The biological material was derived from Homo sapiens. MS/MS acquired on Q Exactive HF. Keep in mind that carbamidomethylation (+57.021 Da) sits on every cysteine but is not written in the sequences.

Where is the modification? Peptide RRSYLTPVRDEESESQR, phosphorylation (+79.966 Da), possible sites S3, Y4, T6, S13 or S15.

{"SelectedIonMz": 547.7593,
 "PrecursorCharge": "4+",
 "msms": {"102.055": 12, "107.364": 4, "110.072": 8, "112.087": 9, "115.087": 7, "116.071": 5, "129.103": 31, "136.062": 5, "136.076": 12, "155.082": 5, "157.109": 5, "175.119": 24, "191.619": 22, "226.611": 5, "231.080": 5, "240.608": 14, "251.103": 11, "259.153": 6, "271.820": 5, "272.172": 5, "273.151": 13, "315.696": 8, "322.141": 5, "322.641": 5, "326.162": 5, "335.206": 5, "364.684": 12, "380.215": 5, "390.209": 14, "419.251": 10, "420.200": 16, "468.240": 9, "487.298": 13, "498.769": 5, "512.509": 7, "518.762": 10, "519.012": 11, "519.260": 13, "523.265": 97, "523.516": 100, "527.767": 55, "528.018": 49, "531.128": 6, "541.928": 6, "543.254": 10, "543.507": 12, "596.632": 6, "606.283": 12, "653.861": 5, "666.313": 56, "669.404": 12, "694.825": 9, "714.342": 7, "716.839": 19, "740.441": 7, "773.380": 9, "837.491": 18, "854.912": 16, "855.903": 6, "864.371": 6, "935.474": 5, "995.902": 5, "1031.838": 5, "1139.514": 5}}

The modification sits at S3, so the peptide is RRS(ph)YLTPVRDEESESQR. b3(2+) at 240.608 and y14(2+) at 854.912: consistent with S3, not with Y4. There is a fit between b3(2+) at 240.608, y12(2+) at 716.839 and y14(2+) at 854.912 and S3, and none between b3(2+) at 240.608, y12(2+) at 716.839 and y14(2+) at 854.912 and T6. y11(2+) at 666.313, y12(2+) at 716.839 and y14(2+) at 854.912 will fit S3 but will not fit S13.

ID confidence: 0.98
Fragment assignments:
m/z 175.12: y1
m/z 390.21: y3
m/z 606.28: y5
m/z 864.37: y7
m/z 666.31: y11(2+)
m/z 716.84: y12(2+)
m/z 773.38: y13(2+)
m/z 854.91: y14(2+)
m/z 157.11: b2(2+)
m/z 240.61: b3(2+)
m/z 322.14: b4(2+)
m/z 191.62: b3-H3PO4(2+)
m/z 273.15: b4-H3PO4(2+)
m/z 380.22: b6-H3PO4(2+)
m/z 420.20: b6-H2O(2+)
m/z 523.27: precursor-H3PO4(4+)
m/z 543.25: precursor-H2O(4+)
m/z 543.51: precursor-NH3(4+)
m/z 102.06: imm E
m/z 112.09: imm R-NH3
m/z 136.08: imm Y
m/z 523.52: precursor-H3PO4(4+) 13C